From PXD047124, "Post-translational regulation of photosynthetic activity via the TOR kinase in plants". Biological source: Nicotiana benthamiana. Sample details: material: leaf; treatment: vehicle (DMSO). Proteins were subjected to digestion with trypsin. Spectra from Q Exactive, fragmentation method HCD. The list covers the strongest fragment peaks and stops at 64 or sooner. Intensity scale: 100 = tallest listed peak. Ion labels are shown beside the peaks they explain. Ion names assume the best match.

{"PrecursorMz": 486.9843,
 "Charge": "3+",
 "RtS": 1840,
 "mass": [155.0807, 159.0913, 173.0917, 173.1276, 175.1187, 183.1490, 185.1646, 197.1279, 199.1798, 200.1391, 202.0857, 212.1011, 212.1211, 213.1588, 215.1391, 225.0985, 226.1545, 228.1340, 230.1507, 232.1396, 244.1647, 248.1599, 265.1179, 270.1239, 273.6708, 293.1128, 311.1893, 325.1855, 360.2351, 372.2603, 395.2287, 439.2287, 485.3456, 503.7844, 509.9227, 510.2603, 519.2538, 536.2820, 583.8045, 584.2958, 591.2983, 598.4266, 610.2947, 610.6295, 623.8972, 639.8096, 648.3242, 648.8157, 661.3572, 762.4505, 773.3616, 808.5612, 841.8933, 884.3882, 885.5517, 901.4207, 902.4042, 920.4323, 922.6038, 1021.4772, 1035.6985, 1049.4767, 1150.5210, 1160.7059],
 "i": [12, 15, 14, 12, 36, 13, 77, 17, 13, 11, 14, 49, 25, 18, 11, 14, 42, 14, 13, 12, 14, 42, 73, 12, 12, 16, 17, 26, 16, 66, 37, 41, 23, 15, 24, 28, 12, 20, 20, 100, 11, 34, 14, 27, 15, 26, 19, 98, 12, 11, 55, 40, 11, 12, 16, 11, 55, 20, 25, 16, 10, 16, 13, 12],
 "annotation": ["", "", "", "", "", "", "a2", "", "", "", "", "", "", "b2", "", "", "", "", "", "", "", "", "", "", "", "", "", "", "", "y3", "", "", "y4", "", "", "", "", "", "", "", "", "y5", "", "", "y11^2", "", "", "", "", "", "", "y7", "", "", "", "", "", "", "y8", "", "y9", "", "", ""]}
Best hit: VLPNINPILLPKK - 98%
Modified residues: none
Elemental formula: C70H123N17O16
Calculated monoisotopic mass: 1457.9334 Da
Backbone bonds with an ion: 7 of 12
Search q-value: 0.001